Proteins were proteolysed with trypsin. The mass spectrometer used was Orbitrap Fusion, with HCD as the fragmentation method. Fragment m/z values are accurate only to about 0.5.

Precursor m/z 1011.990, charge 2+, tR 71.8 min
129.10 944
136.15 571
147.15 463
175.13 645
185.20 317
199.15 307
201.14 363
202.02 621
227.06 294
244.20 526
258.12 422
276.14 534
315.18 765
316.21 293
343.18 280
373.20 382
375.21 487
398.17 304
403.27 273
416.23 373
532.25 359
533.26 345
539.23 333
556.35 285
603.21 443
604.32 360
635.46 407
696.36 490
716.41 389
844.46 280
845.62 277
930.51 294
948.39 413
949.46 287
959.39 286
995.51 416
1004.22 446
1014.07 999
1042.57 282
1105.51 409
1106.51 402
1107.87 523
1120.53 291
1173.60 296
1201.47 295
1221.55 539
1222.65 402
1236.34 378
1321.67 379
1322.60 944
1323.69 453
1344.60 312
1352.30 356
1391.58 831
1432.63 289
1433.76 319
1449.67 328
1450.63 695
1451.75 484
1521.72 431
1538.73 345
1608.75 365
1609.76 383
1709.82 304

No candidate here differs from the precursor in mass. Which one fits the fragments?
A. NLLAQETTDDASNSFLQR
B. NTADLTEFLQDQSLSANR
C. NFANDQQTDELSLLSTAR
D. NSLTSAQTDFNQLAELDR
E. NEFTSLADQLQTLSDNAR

Candidate D.

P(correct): 0.99
Ion assignments:
m/z 315.18: b(3)
m/z 175.13: y(1)
m/z 202.02: b(2)
m/z 603.21: y(5)
m/z 1105.51: y(9)
m/z 716.41: y(6)
m/z 1321.67: y(11)
m/z 416.23: b(4)
m/z 532.25: y(4)
m/z 1449.67: y(12)
m/z 1433.76: y(12)-NH3 isotope
m/z 398.17: b(4)-H2O
m/z 1432.63: y(12)-NH3
m/z 556.35: b(6)-H2O
m/z 844.46: y(7)
m/z 403.27: y(3)